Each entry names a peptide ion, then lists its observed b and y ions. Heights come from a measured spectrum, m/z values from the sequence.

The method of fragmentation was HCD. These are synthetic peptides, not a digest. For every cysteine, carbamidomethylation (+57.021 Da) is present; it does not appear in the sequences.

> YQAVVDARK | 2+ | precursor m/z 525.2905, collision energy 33
peak(147.113, 8) <y1>
peak(292.129, 45) <b2>
peak(294.677, 2) <y5^2>
peak(303.214, 2) <y2>
peak(344.211, 1) <y6^2>
peak(363.166, 22) <b3>
peak(374.251, 39) <y3>
peak(379.730, 3) <y7^2>
peak(443.759, 3) <y8^2>
peak(462.235, 2) <b4>
peak(489.278, 13) <y4>
peak(588.346, 28) <y5>
peak(687.415, 28) <y6>
peak(758.452, 100) <y7>
peak(886.510, 5) <y8>

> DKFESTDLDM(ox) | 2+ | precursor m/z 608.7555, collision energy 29
peak(166.053, 99) <y1>
peak(244.129, 24) <b2>
peak(281.080, 100) <y2>
peak(391.198, 16) <b3>
peak(394.164, 14) <y3>
peak(509.191, 7) <y4>
peak(520.240, 44) <b4>
peak(607.272, 12) <b5>
peak(610.239, 7) <y5>
peak(697.271, 11) <y6>
peak(823.347, 41) <b7>
peak(936.431, 31) <b8>
peak(1051.458, 63) <b9>

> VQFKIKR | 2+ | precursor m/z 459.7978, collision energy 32
peak(175.119, 30) <y1>
peak(228.134, 32) <b2>
peak(272.700, 2) <y4^2>
peak(303.214, 9) <y2>
peak(346.234, 10) <y5^2>
peak(375.203, 2) <b3>
peak(410.264, 10) <y6^2>
peak(416.298, 19) <y3>
peak(544.393, 29) <y4>
peak(616.382, 1) <b5>
peak(691.461, 100) <y5>
peak(819.520, 15) <y6>

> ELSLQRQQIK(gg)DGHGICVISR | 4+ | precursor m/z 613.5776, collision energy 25
peak(175.119, 2) <y1>
peak(243.134, 9) <b2>
peak(262.151, 1) <y2>
peak(317.671, 2) <y5^2>
peak(330.166, 2) <b3>
peak(375.235, 3) <y3>
peak(428.238, 1) <b7^2>
peak(471.253, 2) <y8^2>
peak(474.303, 3) <y4>
peak(490.261, 2) <y12^3>
peak(492.267, 2) <b8^2>
peak(499.764, 8) <y9^2>
peak(548.809, 1) <b9^2>
peak(627.667, 20) <y15^3>
peak(634.334, 10) <y5>
peak(670.353, 31) <y16^3>
peak(678.346, 19) <y11^2>
peak(708.048, 15) <y17^3>
peak(727.392, 2) <b11^2>
peak(734.888, 10) <y12^2>
peak(737.059, 100) <y18^3>
peak(774.753, 5) <y19^3>
peak(798.917, 4) <y13^2>
peak(804.440, 4) <y7>
peak(824.432, 3) <b13^2>

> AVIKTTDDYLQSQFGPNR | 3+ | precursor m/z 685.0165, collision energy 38
peak(171.113, 17) <b2>
peak(175.119, 24) <y1>
peak(193.611, 2) <y3^2>
peak(222.122, 2) <y4^2>
peak(284.197, 7) <b3>
peak(289.162, 3) <y2>
peak(386.215, 29) <y3>
peak(412.292, 4) <b4>
peak(422.724, 1) <b8^2>
peak(443.236, 97) <y4>
peak(513.340, 8) <b5>
peak(590.305, 95) <y5>
peak(614.387, 3) <b6>
peak(718.363, 29) <y6>
peak(729.414, 8) <b7>
peak(805.395, 100) <y7>
peak(844.441, 44) <b8>
peak(933.454, 56) <y8>
peak(1007.504, 29) <b9>
peak(1046.538, 7) <y9>
peak(1120.589, 6) <b10>

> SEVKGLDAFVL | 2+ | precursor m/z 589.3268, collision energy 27
peak(132.102, 11) <y1>
peak(217.082, 5) <b2>
peak(231.170, 26) <y2>
peak(316.150, 2) <b3>
peak(400.711, 9) <b8^2>
peak(474.245, 9) <b9^2>
peak(501.267, 1) <b5>
peak(523.779, 3) <b10^2>
peak(614.351, 4) <b6>
peak(729.378, 5) <b7>
peak(800.415, 44) <b8>
peak(862.503, 2) <y8>
peak(947.483, 100) <b9>
peak(961.572, 2) <y9>
peak(1046.552, 12) <b10>

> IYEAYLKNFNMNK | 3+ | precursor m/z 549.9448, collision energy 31
peak(147.113, 42) <y1>
peak(261.156, 35) <y2>
peak(277.155, 42) <b2>
peak(392.196, 13) <y3>
peak(406.197, 10) <b3>
peak(448.226, 12) <y7^2>
peak(477.234, 11) <b4>
peak(504.768, 13) <y8^2>
peak(506.239, 14) <y4>
peak(586.300, 33) <y9^2>
peak(621.819, 63) <y10^2>
peak(640.298, 4) <b5>
peak(653.308, 13) <y5>
peak(686.340, 90) <y11^2>
peak(767.350, 49) <y6>
peak(767.872, 100) <y12^2>
peak(895.445, 48) <y7>
peak(1008.530, 27) <y8>
peak(1171.593, 10) <y9>
peak(1242.630, 10) <y10>